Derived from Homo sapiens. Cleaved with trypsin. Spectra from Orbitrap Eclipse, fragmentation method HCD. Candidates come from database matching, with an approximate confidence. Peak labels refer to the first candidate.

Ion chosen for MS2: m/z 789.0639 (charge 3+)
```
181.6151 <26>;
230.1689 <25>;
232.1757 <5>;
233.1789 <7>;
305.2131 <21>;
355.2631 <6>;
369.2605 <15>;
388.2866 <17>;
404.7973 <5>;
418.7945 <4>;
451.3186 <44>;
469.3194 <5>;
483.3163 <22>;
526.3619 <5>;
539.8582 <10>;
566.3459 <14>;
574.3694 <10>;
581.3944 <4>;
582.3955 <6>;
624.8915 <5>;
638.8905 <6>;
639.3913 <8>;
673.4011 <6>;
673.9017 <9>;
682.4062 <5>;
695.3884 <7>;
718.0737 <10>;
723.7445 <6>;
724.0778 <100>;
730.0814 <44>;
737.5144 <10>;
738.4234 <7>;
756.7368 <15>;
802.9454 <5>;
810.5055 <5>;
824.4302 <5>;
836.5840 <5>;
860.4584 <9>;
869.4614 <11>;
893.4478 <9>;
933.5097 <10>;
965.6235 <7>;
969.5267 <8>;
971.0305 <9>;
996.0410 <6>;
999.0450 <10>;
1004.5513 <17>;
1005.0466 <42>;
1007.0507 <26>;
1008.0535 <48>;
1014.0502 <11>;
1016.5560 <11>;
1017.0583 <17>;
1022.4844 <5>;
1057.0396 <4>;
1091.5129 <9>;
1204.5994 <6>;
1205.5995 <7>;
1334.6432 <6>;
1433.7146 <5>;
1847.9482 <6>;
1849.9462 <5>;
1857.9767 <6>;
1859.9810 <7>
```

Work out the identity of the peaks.
305.2131: intact tag, 369.2605: b1^2+, 418.7945: b2^2+, 451.3186: y1, 483.3163: b3^2+, 539.8582: b4^2+, 566.3459: y2, 574.3694: b5-98^2+, 638.8905: b6-98^2+, 639.3913: b6-98^2+ 13C, 695.3884: y3, 737.5144: b1, 824.4302: y4, 836.5840: b2, 893.4478: y5-98, 965.6235: b3, 1022.4844: y6-98

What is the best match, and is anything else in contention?
[TMTpro]-K[TMTpro]VELS[Phospho]ES[Phospho]EEDK[TMTpro] [near certain, 99%]